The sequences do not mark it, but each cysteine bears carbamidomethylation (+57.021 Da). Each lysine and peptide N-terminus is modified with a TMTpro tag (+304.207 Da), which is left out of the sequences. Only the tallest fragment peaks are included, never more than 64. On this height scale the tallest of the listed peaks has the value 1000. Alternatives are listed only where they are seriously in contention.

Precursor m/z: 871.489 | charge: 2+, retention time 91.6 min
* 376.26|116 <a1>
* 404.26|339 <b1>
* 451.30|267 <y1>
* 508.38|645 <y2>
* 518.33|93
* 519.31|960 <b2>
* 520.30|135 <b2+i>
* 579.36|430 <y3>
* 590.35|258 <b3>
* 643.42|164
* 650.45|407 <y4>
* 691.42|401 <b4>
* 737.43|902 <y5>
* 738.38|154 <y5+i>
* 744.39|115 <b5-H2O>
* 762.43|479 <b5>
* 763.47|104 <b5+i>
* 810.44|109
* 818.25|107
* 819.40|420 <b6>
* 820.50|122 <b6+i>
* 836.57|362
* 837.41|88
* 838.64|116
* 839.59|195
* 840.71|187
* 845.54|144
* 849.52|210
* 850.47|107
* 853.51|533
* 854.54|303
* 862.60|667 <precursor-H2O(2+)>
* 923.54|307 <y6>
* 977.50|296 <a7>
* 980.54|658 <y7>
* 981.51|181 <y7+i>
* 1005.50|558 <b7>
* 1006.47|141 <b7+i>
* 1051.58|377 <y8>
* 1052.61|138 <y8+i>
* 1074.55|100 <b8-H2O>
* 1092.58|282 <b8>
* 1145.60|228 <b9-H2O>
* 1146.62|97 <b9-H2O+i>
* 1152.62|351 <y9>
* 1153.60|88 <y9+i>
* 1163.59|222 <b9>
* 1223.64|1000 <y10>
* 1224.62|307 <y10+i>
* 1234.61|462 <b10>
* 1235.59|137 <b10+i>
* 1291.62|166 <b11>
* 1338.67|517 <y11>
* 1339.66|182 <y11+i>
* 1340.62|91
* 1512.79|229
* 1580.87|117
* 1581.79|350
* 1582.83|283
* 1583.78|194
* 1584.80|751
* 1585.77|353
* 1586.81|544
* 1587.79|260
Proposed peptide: VDATAGWSAAGK
Match probability: 99%
Modifications: only the fixed ones; Calculated monoisotopic mass: 1740.9656 Da; Intensity explained: 70%; Cleavages seen: 11 of 11; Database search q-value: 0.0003; Protein match: Cleavage and polyadenylation specificity factor subunit 1 (CPSF1, Q10570); Protein positions: 424-435; Taxon: Homo sapiens

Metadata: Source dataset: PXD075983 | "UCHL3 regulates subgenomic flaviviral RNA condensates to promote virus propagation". Derived from Homo sapiens. Sample conditions: strain: HEK293; material: streptavidin pulldown of cell lysate; extract: biotinylated proteins (BASU proximity labelling, streptavidin enrichment); mixed conditions: ZIKV sfRNA-BoxB or control RNA motif, Zika virus or mock infection. The enzyme used for digestion was trypsin. Peptides were fragmented with CID and the spectra were recorded on Q Exactive HF. MS2 resolution: low (0.5 m/z tolerance).